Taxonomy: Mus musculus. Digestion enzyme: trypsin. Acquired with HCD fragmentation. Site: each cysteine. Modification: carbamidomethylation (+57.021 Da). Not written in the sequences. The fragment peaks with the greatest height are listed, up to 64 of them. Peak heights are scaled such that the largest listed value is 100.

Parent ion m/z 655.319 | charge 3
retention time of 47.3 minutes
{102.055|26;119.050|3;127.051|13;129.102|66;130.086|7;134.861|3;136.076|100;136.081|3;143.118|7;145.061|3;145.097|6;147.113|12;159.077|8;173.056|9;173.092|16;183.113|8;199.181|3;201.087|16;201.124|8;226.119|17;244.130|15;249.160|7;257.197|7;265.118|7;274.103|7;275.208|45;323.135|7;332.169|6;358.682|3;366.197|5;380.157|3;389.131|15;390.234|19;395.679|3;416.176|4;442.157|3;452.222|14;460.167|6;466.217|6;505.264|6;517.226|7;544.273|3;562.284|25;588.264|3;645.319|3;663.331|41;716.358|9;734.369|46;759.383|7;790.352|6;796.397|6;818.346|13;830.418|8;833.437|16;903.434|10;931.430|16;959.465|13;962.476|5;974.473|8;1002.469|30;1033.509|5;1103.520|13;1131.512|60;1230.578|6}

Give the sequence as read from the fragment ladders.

Precursor: m/z 655.319; charge: 3+; neutral mass: 1962.935 Da.

y series (read from the C-terminus; start 19.018, water plus a proton):
y1 147.113: +128.095 = K
y2 275.208: +128.095 = K
y3 390.234: +115.026 = D
y4 505.264: +115.030 = D
y5 562.284: +57.020 = G
y6 663.331: +101.047 = T
y7 734.369: +71.038 = A
y8 833.437: +99.068 = V
y9 962.476: +129.039 = E
y10 1033.509: +71.033 = A
End of the y ladder to MH+: 930.43 = a gap, not read here

The b ladder begins at 1.007 (a proton) and is read from the N-terminus:
b2 173.056: +172.049 = possibly D + G
b ion 818.346: +645.290 = a gap, not read here
b ion 931.430: +113.084 = L/I
b ion 1002.469: +71.039 = A
b ion 1131.512: +129.043 = E
b ion 1230.578: +99.066 = V

Reading, N- to C-terminus: [172.049][645.290]LAEVATGDDKK (unresolved stretches are given as masses). I and L are not distinguished.

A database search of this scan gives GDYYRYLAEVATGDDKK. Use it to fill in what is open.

172.049: GD, 172.048 by calculation
645.290: YYRY, 645.291 by calculation
Total: 1962.932 Da calculated, 1962.935 Da from the precursor.

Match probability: 99%
Fragment matches: imm(E) at 102.06, y1-H2O at 129.10, y1-NH3 at 130.09, imm(Y) at 136.08, a2 at 145.06, internal AT-CO at 145.10, y1 at 147.11, internal TG at 159.08, b2 at 173.06, internal AT at 173.09, internal AE at 201.09, y4-H2O++ at 244.13, y2-H2O at 257.20, internal TGD at 274.10, y2 at 275.21, y6++ at 332.17, y7-H2O++ at 358.68, internal TGDD at 389.13, y3 at 390.23, internal GDDK at 416.18, b7++ at 466.22, y4 at 505.26, y5-H2O at 544.27, y5 at 562.28, y6-H2O at 645.32, y6 at 663.33, y7-H2O at 716.36, y7 at 734.37, a6 at 790.35, b6 at 818.35, y8 at 833.44, a7 at 903.43, b7 at 931.43, y9 at 962.48, a8 at 974.47, b8 at 1002.47, y10 at 1033.51, a9 at 1103.52, b9 at 1131.51, b10 at 1230.58